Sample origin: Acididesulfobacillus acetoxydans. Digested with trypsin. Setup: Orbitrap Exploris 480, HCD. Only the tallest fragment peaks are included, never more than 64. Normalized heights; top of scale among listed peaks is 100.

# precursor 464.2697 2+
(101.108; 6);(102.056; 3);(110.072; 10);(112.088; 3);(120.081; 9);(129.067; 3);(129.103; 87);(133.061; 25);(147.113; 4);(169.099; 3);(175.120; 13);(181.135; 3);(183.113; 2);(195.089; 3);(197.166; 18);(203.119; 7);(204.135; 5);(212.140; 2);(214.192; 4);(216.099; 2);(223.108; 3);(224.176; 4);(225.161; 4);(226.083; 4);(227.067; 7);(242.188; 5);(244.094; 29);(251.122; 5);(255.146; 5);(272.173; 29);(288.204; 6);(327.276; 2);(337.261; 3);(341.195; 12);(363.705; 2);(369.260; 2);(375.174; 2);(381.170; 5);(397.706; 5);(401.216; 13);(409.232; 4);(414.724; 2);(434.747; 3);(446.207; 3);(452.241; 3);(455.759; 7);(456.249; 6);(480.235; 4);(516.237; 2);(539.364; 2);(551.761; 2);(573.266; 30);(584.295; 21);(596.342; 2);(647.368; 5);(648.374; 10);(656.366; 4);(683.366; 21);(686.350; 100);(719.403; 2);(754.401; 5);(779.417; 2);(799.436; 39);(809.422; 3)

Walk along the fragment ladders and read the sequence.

Precursor m/z = 464.2697, charge = 2+, neutral mass = 926.525 Da.

y series, read from the C-terminus, beginning at water plus a proton (19.018):
y1 175.120: +156.102 = R
y2 272.173: +97.053 = P
y3 401.216: +129.043 = E
y5 573.266: +172.050 = a gap that may be D + G (this step gives no order)
y6 686.350: +113.084 = L/I
y7 799.436: +113.086 = L/I
Whole peptide (MH+) minus the last y ion: 128.10 = K

b ions, from the N-terminus, starting at a proton (1.007):
b2 242.188: +241.181 = a gap that may be K + L/I (this step gives no order)
b ion 656.366: +414.178 = a gap of unknown composition
Step from the final b ion to the whole peptide (MH+ - H2O): 253.16 = a gap that may be P + R (this step gives no order)

Putting the steps together: KLL(172.050 Da)EPR. This is not a full sequence. Leu and Ile weigh the same, so both are written L.

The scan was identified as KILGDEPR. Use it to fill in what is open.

GD weighs 172.048, for the gap of 172.050.
Total: 926.519 Da calculated, 926.525 Da from the precursor.

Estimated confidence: firm
Fragment assignments: 101.108 a1 | 102.056 immonium E | 112.088 immonium R-NH3 | 175.120 y1 | 214.192 a2 | 224.176 b2-H2O | 225.161 b2-NH3 | 242.188 b2 | 255.146 y2-NH3 | 272.173 y2 | 327.276 a3 | 337.261 b3-H2O | 401.216 y3 | 455.759 precursor-NH3^2 | 573.266 y5 | 656.366 b6 | 686.350 y6 | 799.436 y7